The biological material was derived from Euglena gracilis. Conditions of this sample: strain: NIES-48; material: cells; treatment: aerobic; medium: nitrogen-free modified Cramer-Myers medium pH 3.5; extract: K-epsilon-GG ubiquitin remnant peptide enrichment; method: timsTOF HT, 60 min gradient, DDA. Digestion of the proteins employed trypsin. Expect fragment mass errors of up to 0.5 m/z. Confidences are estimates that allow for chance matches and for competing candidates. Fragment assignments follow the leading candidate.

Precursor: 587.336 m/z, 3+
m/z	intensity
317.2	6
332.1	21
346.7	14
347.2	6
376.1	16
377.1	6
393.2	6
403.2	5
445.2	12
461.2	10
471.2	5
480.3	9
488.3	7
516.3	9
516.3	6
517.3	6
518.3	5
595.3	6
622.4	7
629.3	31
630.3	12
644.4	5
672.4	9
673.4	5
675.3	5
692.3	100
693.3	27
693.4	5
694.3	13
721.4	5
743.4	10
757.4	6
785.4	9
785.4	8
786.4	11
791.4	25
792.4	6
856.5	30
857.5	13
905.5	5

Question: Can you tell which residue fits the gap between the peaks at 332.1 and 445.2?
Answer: Peak-to-peak difference 113.1; matches leucine or isoleucine (L/I), residue mass 113.1.

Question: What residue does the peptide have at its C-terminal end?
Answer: Lysine, symbol K.

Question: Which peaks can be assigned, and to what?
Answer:
ion	m/z
y3	317.2
b3	332.1
y6++	346.7
b8++	393.2
b4	445.2
y4	480.3
b5	516.3
y5	595.3
b6	629.3
b6 M+1	630.3
y6-NH3	675.3
y6	692.3
y6 M+1	693.3
b8	785.4
y7	791.4
y7 M+1	792.4
b9	856.5
b9 M+1	857.5

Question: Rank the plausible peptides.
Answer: LAM[Oxidation]LAIVGALVPDYLGK
Est. probability: 0.99
Not ruled out: none in contention

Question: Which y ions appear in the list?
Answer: y3, y4, y5, y6 and y7.

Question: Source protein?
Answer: Chloroplast light-harvesting complex I protein Lhca1 (A4QPI5), residues 397 to 413.

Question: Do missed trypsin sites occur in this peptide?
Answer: No missed sites.

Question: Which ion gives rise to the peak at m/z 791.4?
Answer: m/z 791.4: y7, the last 7 residues (VPDYLGK), charge 1+.